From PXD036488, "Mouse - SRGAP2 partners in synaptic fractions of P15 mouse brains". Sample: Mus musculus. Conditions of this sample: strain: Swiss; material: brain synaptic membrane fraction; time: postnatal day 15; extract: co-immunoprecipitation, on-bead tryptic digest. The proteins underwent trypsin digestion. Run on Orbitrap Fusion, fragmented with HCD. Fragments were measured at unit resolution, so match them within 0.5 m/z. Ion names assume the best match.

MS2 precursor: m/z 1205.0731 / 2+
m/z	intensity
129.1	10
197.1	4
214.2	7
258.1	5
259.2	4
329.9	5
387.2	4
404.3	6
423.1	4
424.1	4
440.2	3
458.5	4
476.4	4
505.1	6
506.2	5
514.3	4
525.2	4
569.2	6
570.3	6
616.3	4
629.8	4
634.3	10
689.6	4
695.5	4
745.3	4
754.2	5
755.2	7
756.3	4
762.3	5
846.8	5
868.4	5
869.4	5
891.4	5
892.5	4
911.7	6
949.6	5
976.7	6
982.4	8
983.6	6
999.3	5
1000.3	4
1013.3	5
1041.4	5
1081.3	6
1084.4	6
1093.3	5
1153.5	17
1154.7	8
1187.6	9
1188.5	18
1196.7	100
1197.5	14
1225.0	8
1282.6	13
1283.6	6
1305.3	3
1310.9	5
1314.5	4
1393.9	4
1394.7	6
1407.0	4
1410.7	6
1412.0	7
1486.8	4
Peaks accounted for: y3 (404.3) | y4 (505.1) | y5 (634.3) | y6 (762.3) | y7 (891.4) | y9 (1153.5) | y10 (1282.6) | y11 (1410.7) | y18^2 (1084.4) | b9 (999.3) | y1-H2O (129.1) | y2-H2O (258.1) | y3-NH3 (387.2) | y5-H2O (616.3) | y6-NH3 (745.3) | b4-H2O (440.2) | b5-H2O (569.2) | b5-NH3 (570.3) | b7-H2O (754.2) | b7-NH3 (755.2) | b8-H2O (868.4) | b9-NH3 (982.4) | a2 (214.2) | b7-NH3 iso1 (756.3) | b9-NH3 iso1 (983.6) | y10 iso1 (1283.6)
Candidates: {"QLSEENANLQEYVEKETQEK": "99%"}
Theoretical neutral mass: 2408.1343 Da | Intensity explained: 35% | Bonds covered: 9 of 19 | Protein: Microtubule-associated tumor suppressor candidate 2 homolog (Mtus2, Q3UHD3) | Location: 1284-1303 | Protein's organism: Mus musculus | Measured neutral mass: 2408.132 Da | Residues whose order the peaks leave open: Q1-L2, S3-L9, Y12-V13, Q18-K20